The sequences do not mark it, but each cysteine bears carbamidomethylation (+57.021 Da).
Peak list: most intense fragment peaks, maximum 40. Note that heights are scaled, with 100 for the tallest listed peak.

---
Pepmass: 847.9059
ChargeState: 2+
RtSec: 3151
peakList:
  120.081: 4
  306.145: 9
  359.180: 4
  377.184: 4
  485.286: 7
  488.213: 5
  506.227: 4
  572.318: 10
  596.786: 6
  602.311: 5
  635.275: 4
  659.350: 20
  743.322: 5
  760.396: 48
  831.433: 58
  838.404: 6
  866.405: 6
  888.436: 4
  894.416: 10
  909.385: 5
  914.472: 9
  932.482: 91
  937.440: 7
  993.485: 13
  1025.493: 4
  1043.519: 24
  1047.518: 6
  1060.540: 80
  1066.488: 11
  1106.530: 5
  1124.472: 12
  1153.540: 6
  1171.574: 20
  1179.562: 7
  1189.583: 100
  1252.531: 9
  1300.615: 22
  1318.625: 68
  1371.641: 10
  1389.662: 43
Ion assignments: imm F at 120.081; b3+ at 306.145; b4+ at 377.184; y5+ at 485.286; b5-H2O+ at 488.213; b5+ at 506.227; y6+ at 572.318; y7+ at 659.350; y8+ at 760.396; y9+ at 831.433; y10-H2O+ at 914.472; y10+ at 932.482; y11-NH3+ at 1043.519; y11+ at 1060.540; y12-H2O+ at 1171.574; y12+ at 1189.583; y13-H2O+ at 1300.615; y13+ at 1318.625; y14-H2O+ at 1371.641; y14+ at 1389.662
Candidate peptides:
1) TGFAEEQTATSSGPGVR (0.99)
Modified residues: none
Calculated mass: 1693.7907 Da
Share of listed intensity explained: 82%
Bonds covered: 10 of 16
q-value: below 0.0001
Observed mass: 1693.797 Da
Residues the ladder does not order: T1-F3, G13-R17

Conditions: Species in the dataset: Homo sapiens and Toxoplasma gondii RH. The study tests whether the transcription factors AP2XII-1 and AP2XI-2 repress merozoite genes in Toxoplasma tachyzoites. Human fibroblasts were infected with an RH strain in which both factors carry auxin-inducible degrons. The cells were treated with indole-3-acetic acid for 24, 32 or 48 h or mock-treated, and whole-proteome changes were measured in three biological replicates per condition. Proteolysis was carried out with trypsin. Spectra were acquired on Q Exactive HF.